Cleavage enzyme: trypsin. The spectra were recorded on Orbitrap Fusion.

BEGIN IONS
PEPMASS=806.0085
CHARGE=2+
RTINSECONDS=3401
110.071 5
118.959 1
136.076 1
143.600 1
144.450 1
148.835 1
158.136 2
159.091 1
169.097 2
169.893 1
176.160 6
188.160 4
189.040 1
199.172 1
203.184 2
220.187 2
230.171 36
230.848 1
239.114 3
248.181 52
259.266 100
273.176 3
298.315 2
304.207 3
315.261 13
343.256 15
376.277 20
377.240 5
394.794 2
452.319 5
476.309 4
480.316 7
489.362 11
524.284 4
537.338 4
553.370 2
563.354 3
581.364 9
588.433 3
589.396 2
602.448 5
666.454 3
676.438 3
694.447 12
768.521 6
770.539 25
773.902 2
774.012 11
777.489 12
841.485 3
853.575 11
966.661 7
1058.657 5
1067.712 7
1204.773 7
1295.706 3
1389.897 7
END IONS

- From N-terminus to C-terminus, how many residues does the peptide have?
  Residues: 10.

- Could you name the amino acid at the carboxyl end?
  Lysine, symbol K.

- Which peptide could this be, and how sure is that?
  (tmt)-IHTLM(ox)PAIIK(tmt)
Probability correct: 99%

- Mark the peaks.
  - 376.277: y1
- 489.362: y2
- 602.448: y3
- 770.539: y5
- 343.256: b1
- 480.316: b2
- 581.364: b3
- 694.447: b4
- 841.485: b5
- 853.575: y6-64
- 966.661: y7-64
- 1067.712: y8-64
- 1204.773: y9-64
- 563.354: b3-18
- 676.438: b4-18
- 777.489: b5-64
- 1058.657: b8-64
- 315.261: a1
- 452.319: a2
- 553.370: a3
- 666.454: a4
- 774.012: prec-64^2+
- 110.071: imm(H)
- 230.171: cleaved tag

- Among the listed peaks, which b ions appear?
  b1, b2, b3, b4 and b5.

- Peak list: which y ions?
  y1, y2, y3 and y5.

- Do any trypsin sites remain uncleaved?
  It has none.

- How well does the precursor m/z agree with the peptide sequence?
  Error in ppm: +1.8 (calculated m/z 806.0070).